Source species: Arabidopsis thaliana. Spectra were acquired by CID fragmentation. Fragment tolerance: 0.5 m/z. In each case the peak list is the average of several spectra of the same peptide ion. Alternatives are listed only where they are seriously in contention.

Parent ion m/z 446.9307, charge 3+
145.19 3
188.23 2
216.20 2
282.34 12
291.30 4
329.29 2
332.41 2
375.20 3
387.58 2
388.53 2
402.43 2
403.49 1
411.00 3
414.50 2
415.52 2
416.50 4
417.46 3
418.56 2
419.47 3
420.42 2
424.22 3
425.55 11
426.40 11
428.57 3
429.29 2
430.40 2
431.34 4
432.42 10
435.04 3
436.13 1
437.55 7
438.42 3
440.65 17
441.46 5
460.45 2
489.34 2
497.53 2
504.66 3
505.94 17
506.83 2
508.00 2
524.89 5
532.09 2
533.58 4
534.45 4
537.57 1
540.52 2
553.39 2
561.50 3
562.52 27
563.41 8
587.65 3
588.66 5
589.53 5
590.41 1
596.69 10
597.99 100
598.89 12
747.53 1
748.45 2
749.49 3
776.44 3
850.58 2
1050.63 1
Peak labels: 562.52 = y7(2+), 505.94 = y6(2+), 282.34 = y2(2+), 425.55 = y5(2+), 524.89 = b7(2+), 291.30 = y1, 749.49 = y4, 776.44 = b6, 216.20 = b1, 850.58 = y5
Likeliest peptide: [+144.1021]-ALC[+57.0215]TGEK[+144.1021]K[+144.1021] (almost certain)
Modifications: an iTRAQ 4-plex tag on the N-terminus, carbamidomethylation on C3, an iTRAQ 4-plex tag on K7 and an iTRAQ 4-plex tag on K8
Calculated monoisotopic mass: 1337.7702 Da
Share of listed intensity explained: 23%
Cleavages seen: 6 of 7
From protein: Peptidyl-prolyl cis-trans isomerase CYP20-3, chloroplastic (CYP20-3, P34791)
Protein positions: 129-136
Stretches of unproven order: G5-E6